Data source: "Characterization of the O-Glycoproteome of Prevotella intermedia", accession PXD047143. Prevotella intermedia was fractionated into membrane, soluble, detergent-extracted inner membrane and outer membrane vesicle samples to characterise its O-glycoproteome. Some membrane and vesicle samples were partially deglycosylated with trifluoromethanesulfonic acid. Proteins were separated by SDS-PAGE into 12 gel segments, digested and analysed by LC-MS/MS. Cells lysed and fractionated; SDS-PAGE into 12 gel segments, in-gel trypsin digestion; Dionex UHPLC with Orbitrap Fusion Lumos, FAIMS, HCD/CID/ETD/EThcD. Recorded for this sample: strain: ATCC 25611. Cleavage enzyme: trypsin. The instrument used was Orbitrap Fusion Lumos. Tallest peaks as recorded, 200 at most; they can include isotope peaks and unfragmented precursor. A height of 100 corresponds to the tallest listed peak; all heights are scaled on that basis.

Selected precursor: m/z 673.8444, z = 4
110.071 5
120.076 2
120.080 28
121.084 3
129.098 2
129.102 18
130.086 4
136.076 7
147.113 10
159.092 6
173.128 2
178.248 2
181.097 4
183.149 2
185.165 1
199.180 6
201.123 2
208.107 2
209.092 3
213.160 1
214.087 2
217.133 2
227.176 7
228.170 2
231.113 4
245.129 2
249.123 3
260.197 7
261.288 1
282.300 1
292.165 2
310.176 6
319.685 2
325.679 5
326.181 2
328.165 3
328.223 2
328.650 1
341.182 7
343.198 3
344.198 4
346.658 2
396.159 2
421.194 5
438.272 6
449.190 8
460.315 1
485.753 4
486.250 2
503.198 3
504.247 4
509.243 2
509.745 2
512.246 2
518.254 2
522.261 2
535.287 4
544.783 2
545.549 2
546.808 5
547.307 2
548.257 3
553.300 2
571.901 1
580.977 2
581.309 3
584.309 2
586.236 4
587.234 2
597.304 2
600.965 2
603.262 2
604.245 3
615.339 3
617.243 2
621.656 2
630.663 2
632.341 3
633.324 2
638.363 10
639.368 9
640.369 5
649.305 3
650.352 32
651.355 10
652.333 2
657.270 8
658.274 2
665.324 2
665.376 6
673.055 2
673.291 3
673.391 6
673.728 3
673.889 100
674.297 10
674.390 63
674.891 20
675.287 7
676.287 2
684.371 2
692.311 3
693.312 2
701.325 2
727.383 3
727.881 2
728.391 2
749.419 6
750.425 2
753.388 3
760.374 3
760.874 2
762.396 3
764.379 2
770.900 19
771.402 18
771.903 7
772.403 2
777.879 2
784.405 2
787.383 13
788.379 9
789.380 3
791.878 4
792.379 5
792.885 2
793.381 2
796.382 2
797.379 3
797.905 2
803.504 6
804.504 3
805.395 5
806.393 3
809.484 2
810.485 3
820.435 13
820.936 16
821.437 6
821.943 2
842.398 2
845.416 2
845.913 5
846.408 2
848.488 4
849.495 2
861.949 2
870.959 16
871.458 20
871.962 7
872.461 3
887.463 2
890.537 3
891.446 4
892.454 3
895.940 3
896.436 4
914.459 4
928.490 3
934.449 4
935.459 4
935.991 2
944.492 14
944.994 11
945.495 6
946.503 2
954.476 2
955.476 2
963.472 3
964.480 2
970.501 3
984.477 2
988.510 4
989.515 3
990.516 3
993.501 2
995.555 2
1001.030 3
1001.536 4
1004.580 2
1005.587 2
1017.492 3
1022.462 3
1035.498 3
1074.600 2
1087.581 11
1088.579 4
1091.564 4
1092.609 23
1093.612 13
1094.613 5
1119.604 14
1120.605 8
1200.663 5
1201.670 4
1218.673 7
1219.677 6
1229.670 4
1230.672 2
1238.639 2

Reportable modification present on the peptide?
Yes. Mods: oxidation on M4.

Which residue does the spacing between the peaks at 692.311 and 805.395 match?
Delta = 113.084; match: leucine or isoleucine (L/I) (residue mass 113.084).

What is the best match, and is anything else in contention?
QPFM(+15.99)TALFTVSSHHPFVVPDKYK
Reliability: very strong

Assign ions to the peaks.
- 110.071: imm(H)
- 120.080: imm(F)
- 121.084: imm(F) M+1
- 129.102: y1-H2O
- 130.086: y1-NH3
- 136.076: imm(Y)
- 147.113: y1
- 173.128: TV-CO internal
- 201.123: TV internal
- 208.107: b2-H2O
- 209.092: b2-NH3
- 217.133: PF-CO internal
- 231.113: FT-H2O internal
- 245.129: PF internal
- 249.123: FT internal
- 292.165: y2-H2O
- 310.176: y2
- 325.679: y5^2
- 326.181: y5^2 M+1
- 341.182: PDK internal
- 344.198: PFV internal
- 396.159: FM(+15.99)T internal
- 438.272: y3
- 449.190: SSHH internal
- 503.198: b4-NH3
- 504.247: PDKY internal
- 535.287: y4-H2O
- 546.808: y9^2
- 547.307: y9^2 M+1
- 553.300: y4
- 580.977: y15^3
- 581.309: y15^3 M+1
- 603.262: b5-H2O
- 604.245: b5-NH3
- 615.339: y10^2
- 632.341: y5-H2O
- 633.324: y5-NH3
- 650.352: y5
- 651.355: y5 M+1
- 692.311: b6
- 693.312: b6 M+1
- 727.383: y12^2
- 727.881: y12^2 M+1
- 749.419: y6
- 750.425: y6 M+1
- 770.900: y13^2
- 771.402: y13^2 M+1
- 771.903: y13^2 M+2
- 772.403: y13^2 M+3
- 787.383: b7-H2O
- 788.379: b7-H2O M+1
- 789.380: b7-H2O M+2
- 791.878: b14-H2O^2
- 792.379: b14-H2O^2 M+1
- 792.885: b14-H2O^2 M+2
- 793.381: b14-H2O^2 M+3
- 805.395: b7
- 806.393: b7 M+1
- 820.435: y14^2
- 820.936: y14^2 M+1
- 821.437: y14^2 M+2
- 821.943: y14^2 M+3
- 848.488: y7
- 849.495: y7 M+1
- 861.949: y15-H2O^2
- 870.959: y15^2
- 871.458: y15^2 M+1
- 871.962: y15^2 M+2
- 872.461: y15^2 M+3
- 934.449: b8-H2O
- 935.459: b8-H2O M+1
- 944.492: y16^2
- 944.994: y16^2 M+1
- 945.495: y16^2 M+2
- 963.472: b17-H2O^2
- 989.515: b9-CH4SO
- 990.516: b9-CH4SO M+1
- 995.555: y8
- 1001.030: y17^2
- 1001.536: y17^2 M+1
- 1035.498: b9-H2O
- 1074.600: y9-H2O
- 1088.579: b10-CH4SO
- 1092.609: y9
- 1093.612: y9 M+1
- 1094.613: y9 M+2
- 1229.670: y10
- 1230.672: y10 M+1

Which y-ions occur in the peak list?
y1, y2, y3, y4, y5, y6, y7, y8, y9, y10, y12, y13, y14, y15, y16 and y17.